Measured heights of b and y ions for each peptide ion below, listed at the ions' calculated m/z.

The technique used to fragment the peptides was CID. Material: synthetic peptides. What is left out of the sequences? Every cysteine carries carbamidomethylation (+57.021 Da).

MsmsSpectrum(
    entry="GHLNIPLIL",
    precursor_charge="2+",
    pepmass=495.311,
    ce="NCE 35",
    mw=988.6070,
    mz=[429.763, 455.323, 535.299, 745.436, 245.186, 858.520, 373.221, 422.215, 466.800],
    y=[1000, 440, 430, 280, 110, 100, 40, 30, 10],
    ion=["b8++", "y4+", "b5+", "b7+", "y2+", "b8+", "b7++", "b4+", "y8++"]
)

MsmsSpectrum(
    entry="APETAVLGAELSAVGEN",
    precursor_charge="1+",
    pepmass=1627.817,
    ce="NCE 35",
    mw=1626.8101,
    mz=[1309.700, 1495.764, 1210.631, 1052.562, 939.478, 1139.594, 1059.532, 1366.721, 810.436, 682.377, 739.398, 946.448, 1459.728, 569.293, 1229.637, 1330.685, 470.225, 818.389],
    y=[1000, 550, 350, 340, 240, 210, 120, 120, 110, 70, 60, 50, 50, 20, 20, 20, 10, 10],
    ion=["b14+", "b16+", "b13+", "b11+", "b10+", "b12+", "y11+", "b15+", "b9+", "b7+", "b8+", "y10+", "y15+", "b6+", "y13+", "y14+", "b5+", "y8+"]
)

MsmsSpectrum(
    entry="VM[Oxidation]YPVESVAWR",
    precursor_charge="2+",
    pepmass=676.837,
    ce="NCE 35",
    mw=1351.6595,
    mz=[943.500, 1106.563, 553.785, 410.174, 247.111, 432.235, 618.336, 747.378, 606.296, 361.198, 627.303, 735.338, 921.439, 1178.555, 846.447, 472.253, 531.304, 992.476, 507.227, 822.370],
    y=[1000, 690, 400, 310, 240, 140, 140, 130, 120, 80, 80, 70, 60, 60, 50, 40, 40, 40, 20, 20],
    ion=["y8+", "y9+", "y9++", "b3+", "b2+", "y3+", "y5+", "y6+", "b5+", "y2+", "y10++", "b6+", "b8+", "b10+", "y7+", "y8++", "y4+", "b9+", "b4+", "b7+"]
)

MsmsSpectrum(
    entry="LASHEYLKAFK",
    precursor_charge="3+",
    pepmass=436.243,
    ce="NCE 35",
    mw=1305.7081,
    mz=[561.801, 597.319, 185.128, 518.285, 385.234, 365.218, 580.809, 493.313, 538.262, 898.503, 769.461],
    y=[1000, 520, 70, 70, 60, 30, 30, 20, 20, 20, 10],
    ion=["y9++", "y10++", "b2+", "y8++", "y6++", "y3+", "b10++", "y4+", "b5+", "y7+", "y6+"]
)

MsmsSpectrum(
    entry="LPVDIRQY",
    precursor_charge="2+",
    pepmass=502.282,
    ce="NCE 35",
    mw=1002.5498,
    mz=[445.740, 694.352, 793.420, 579.325, 211.144, 425.239, 466.241, 890.473, 397.214, 411.745, 310.213, 538.324, 822.483],
    y=[1000, 230, 220, 120, 70, 70, 70, 70, 50, 50, 30, 20, 10],
    ion=["y7++", "y5+", "y6+", "y4+", "b2+", "b4+", "y3+", "y7+", "y6++", "b7++", "b3+", "b5+", "b7+"]
)

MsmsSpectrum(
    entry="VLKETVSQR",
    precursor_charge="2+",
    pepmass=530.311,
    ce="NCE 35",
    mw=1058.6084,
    mz=[424.235, 719.368, 590.326, 480.777, 847.463, 470.297, 390.210, 489.278, 670.413, 213.160, 341.255, 571.345, 175.119, 303.178, 885.504],
    y=[1000, 590, 370, 260, 230, 160, 130, 100, 50, 40, 40, 30, 20, 20, 20],
    ion=["y7++", "y6+", "y5+", "y8++", "y7+", "b4+", "y3+", "y4+", "b6+", "b2+", "b3+", "b5+", "y1+", "y2+", "b8+"]
)

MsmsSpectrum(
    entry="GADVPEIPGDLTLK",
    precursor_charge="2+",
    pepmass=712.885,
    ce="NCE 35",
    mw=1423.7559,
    mz=[1082.609, 743.430, 541.808, 682.341, 343.161, 244.093, 646.377, 591.342, 856.514, 985.556, 569.257, 589.356, 1064.526],
    y=[1000, 370, 350, 230, 160, 80, 50, 40, 40, 30, 10, 10, 10],
    ion=["y10+", "y7+", "y10++", "b7+", "b4+", "b3+", "y6+", "y11++", "y8+", "y9+", "b6+", "y5+", "b11+"]
)

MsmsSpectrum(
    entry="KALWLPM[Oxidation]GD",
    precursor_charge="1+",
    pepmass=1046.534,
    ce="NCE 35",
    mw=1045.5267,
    mz=[612.387, 435.154, 913.496, 499.303, 548.238, 856.475, 734.318, 847.402, 313.223, 709.440, 918.439],
    y=[1000, 190, 110, 90, 80, 50, 40, 30, 20, 20, 20],
    ion=["b5+", "y4+", "b8+", "b4+", "y5+", "b7+", "y6+", "y7+", "b3+", "b6+", "y8+"]
)

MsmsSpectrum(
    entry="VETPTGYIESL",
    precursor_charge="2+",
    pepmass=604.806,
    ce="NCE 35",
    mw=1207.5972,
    mz=[461.261, 748.351, 879.446, 330.166, 861.435, 585.288, 219.134, 1077.510, 348.177, 624.324, 990.478, 229.118, 528.266, 427.219, 681.345, 980.494, 782.393],
    y=[1000, 960, 250, 190, 150, 130, 100, 100, 90, 90, 90, 70, 70, 40, 40, 40, 20],
    ion=["y4+", "b7+", "y8+", "b3+", "b8+", "b6+", "y2+", "b10+", "y3+", "y5+", "b9+", "b2+", "b5+", "b4+", "y6+", "y9+", "y7+"]
)

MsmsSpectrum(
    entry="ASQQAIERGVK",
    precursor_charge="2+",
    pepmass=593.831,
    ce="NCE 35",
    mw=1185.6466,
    mz=[772.468, 1040.548, 701.430, 459.304, 558.312, 900.526, 514.796, 442.733, 884.458, 941.480, 486.231, 471.244, 415.194, 303.203, 728.357, 450.767, 520.778, 588.346, 599.315, 287.135, 1028.585, 246.181, 386.737],
    y=[1000, 920, 700, 650, 540, 480, 370, 360, 270, 270, 200, 180, 150, 120, 110, 80, 70, 60, 60, 40, 40, 30, 20],
    ion=["y7+", "b10+", "y6+", "y4+", "y10++", "y8+", "y9++", "b8++", "b8+", "b9+", "b5+", "b9++", "b4+", "y3+", "b7+", "y8++", "b10++", "y5+", "b6+", "b3+", "y9+", "y2+", "y7++"]
)

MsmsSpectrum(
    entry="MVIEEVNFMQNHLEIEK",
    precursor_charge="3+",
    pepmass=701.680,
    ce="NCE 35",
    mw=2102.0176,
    mz=[936.962, 880.420, 815.898, 751.377, 986.496, 231.116, 571.287, 344.200, 602.285, 644.821, 473.243],
    y=[1000, 320, 180, 100, 80, 40, 30, 20, 20, 20, 10],
    ion=["y15++", "y14++", "y13++", "y12++", "y16++", "b2+", "y9++", "b3+", "b5+", "y10++", "b4+"]
)

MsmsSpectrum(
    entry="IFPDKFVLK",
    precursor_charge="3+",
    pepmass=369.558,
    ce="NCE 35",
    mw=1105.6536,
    mz=[424.239, 261.160, 497.292],
    y=[1000, 150, 70],
    ion=["b7++", "b2+", "y8++"]
)